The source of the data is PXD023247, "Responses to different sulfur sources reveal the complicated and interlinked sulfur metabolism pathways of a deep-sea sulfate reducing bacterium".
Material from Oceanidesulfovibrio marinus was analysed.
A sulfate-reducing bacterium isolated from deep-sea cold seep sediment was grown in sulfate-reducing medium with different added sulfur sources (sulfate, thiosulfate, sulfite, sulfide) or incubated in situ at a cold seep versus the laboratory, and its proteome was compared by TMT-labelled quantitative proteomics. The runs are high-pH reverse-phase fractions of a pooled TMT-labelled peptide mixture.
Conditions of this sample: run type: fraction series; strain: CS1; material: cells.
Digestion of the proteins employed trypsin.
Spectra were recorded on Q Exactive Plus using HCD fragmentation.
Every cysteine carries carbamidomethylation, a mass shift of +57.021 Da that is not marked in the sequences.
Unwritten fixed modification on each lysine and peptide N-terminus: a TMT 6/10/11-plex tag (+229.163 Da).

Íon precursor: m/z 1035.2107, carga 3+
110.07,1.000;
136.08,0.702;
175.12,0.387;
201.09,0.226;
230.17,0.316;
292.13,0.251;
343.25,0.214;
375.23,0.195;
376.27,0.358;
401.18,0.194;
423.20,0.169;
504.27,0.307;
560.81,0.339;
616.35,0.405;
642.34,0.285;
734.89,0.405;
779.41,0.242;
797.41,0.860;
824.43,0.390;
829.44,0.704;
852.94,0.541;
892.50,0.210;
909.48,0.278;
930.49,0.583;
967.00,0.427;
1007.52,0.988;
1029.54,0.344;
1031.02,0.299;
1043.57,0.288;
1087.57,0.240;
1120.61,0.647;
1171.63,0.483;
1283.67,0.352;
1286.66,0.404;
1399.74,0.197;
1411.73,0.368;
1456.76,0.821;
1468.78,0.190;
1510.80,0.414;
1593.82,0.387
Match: LGTDYIDLYQVHGLDQITPVEETVR
Estimated confidence: very high
Modifications: only the fixed ones | Molecular formula: C136[13C]4H220N33[15N]O45 | Mass error: +0.8 ppm | Backbone bonds with an ion: 18 of 24 | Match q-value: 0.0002 | Source protein: Aldo/keto reductase (DQK91_21760, A0A6P1ZE48)
Explained peaks: 110.07 immonium H, 136.08 immonium Y, 175.12 y1, 230.17 intact tag, 292.13 internal YQ, 343.25 b1, 375.23 y3, 423.20 internal HGLD, 616.35 b4, 779.41 b5, 797.41 y14++, 824.43 b12++, 829.44 y7, 852.94 b13++, 892.50 b6, 909.48 b14++, 930.49 y8, 967.00 b15++, 1007.52 b7, 1029.54 p-NH3+++, 1031.02 b16++, 1043.57 y9, 1087.57 b17++, 1120.61 b8, 1171.63 y10, 1283.67 b9, 1286.66 y11, 1399.74 y12, 1411.73 b10, 1456.76 y13, 1510.80 b11, 1593.82 y14